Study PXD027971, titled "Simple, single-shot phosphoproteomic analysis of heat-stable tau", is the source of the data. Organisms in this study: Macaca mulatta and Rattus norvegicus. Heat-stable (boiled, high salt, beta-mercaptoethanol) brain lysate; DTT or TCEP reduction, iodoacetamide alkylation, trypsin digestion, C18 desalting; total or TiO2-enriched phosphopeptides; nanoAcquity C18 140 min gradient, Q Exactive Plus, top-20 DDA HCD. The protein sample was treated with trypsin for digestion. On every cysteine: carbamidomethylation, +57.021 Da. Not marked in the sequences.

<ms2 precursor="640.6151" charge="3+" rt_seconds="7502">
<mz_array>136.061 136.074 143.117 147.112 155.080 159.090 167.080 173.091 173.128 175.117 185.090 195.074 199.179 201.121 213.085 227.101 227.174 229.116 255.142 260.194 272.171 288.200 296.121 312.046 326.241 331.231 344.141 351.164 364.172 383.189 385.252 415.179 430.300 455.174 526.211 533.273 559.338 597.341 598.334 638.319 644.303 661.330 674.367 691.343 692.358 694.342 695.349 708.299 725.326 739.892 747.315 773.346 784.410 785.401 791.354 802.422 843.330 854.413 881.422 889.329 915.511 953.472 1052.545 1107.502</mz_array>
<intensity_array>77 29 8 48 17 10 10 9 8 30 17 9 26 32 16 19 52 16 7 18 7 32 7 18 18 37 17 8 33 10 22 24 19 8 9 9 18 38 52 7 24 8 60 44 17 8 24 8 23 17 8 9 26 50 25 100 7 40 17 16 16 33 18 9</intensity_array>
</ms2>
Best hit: ETS(ph)PETS(ph)LIQDEVALK (possible); alternatively ETS(ph)PET(ph)SLIQDEVALK (unlikely); alternatively ET(ph)SPETS(ph)LIQDEVALK (unlikely); alternatively ETSPET(ph)S(ph)LIQDEVALK (unlikely)
Localization is not certain.
Protein's organism: Rattus norvegicus
Assigned peaks, taking the likeliest candidate:
147.112 y1
260.194 y2
331.231 y3
430.300 y4
559.338 y5
674.367 y6
802.422 y7
915.511 y8
784.410 y7-H2O
785.401 y7-NH3
213.085 b2-H2O
526.211 b5-H3PO4
344.141 internal-DEV
415.179 internal-DEVA